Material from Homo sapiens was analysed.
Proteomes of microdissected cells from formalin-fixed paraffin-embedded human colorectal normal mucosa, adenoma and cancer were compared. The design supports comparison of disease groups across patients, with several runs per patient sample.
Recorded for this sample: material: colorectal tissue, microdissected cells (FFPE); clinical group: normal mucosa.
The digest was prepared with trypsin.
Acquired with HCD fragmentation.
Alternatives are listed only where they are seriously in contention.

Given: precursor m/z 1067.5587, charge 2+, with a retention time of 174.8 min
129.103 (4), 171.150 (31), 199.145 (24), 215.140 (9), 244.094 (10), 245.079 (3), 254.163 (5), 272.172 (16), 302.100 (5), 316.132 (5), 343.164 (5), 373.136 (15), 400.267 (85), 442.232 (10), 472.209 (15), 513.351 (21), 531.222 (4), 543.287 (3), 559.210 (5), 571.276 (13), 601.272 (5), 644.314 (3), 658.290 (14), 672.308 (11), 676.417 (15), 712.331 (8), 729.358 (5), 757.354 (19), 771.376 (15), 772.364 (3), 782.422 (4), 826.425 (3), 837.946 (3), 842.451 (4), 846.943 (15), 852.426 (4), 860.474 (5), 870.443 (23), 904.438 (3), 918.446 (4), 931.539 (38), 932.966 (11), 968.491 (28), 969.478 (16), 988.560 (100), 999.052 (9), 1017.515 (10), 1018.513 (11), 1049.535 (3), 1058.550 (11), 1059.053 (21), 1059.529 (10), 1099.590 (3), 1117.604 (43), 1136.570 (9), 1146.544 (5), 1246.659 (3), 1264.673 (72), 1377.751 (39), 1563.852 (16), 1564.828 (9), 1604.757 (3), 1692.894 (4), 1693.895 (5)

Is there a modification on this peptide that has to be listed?
Modifications to report: none.

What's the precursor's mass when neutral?
2133.103 Da, where the mass equals 2 times (m/z − 1.00728).

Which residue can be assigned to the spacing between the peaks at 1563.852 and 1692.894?
The interval measures 129.042 and matches glutamate (E), residue mass 129.043.

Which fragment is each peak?
y3 +PRK 400.267 | y4 +I 513.351 | y5 +Y 676.417 | y8 +PGT 931.539 | y9 +G 988.560 | y10 +E 1117.604 | y11 +F 1264.673 | y12 +L 1377.751 | y13 +W 1563.852 | y13++ 782.422 | y14 +E 1692.894 | y14++ 846.943 | y16++ +GD 932.966 | y17++ +A 968.491 | b2 +VV 199.145 | b5 +AGD 442.232 | b6 +E 571.276 | b7 +W 757.354 | b8 +L 870.443 | b9 +F 1017.515 | b10 +E 1146.544 | y1-H2O 129.103 | y10-H2O 1099.590 | y11-H2O 1246.659 | y14-H2O++ 837.946 | b8-H2O 852.426 | a2 171.150 | a7 729.358 | p-H2O++ 1058.550 | p-NH3++ 1059.053 | int. AGD 244.094 | int. DE 245.079 | int. PR 254.163 | int. GDE 302.100 | int. EW 316.132 | int. VAGD 343.164 | int. AGDE 373.136 | b9 isotope 1018.513 | y14 isotope 1693.895

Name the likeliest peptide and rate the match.
VVAGDEWLFEGPGTYIPRK
Confidence in the match: 0.99

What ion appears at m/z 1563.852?
m/z 1563.852 corresponds to y13, i.e. the last 13 residues (WLFEGPGTYIPRK), charge 1+.

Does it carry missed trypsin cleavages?
1: after R18.

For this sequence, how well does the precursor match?
The theoretical m/z is 1067.5520, which gives an error of +6.3 ppm.

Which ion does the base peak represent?
Assignment for m/z 988.560: y9, i.e. the last 9 residues (GPGTYIPRK), charge 1+.